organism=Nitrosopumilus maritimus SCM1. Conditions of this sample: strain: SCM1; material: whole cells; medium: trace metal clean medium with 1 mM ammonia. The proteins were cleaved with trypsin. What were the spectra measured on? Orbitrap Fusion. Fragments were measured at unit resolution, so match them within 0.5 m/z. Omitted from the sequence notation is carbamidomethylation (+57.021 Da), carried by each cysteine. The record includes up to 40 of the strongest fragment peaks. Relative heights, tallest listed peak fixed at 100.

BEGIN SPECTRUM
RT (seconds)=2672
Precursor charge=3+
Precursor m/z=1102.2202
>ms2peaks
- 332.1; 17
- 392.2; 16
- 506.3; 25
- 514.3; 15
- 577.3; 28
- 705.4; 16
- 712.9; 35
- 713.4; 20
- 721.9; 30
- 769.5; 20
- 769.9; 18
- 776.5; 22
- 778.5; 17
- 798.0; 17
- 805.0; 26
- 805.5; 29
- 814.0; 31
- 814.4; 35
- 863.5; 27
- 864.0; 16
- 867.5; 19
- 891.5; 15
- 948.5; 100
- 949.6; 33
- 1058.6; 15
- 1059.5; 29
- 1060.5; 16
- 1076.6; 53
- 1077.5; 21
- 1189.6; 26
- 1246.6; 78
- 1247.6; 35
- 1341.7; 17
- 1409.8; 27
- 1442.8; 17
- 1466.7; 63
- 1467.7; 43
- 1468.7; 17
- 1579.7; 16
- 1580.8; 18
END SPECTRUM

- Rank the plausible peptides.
  DTDISLDPIKDQTIAVIGYGIQGDAQANNMK (confidence 0.99)

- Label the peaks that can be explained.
  392.2: y3 +NMK
506.3: y4 +N
577.3: y5 +A
705.4: y6 +Q
776.5: y7 +A
891.5: y8 +D
948.5: y9 +G
1076.6: y10 +Q
1189.6: y11 +I
1246.6: y12 +G
1409.8: y13 +Y
1466.7: y14 +G
332.1: b3 +DTD
1341.7: b12
1442.8: b13 +T
721.9: b13++
778.5: b14++ +I
814.0: b15++ +A
863.5: b16++ +V
1059.5: y10-NH3
514.3: b5-H2O
805.0: b15-H2O++
1058.6: b20++ or y10-H2O
1579.7: y15 or b30++
949.6: y9 iso1
1060.5: y10-NH3 iso1
1077.5: y10 iso1
1247.6: y12 iso1
1467.7: y14 iso1

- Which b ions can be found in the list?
  b3, b12, b13, b14, b15 and b16.

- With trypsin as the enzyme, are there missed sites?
  1, namely after K10.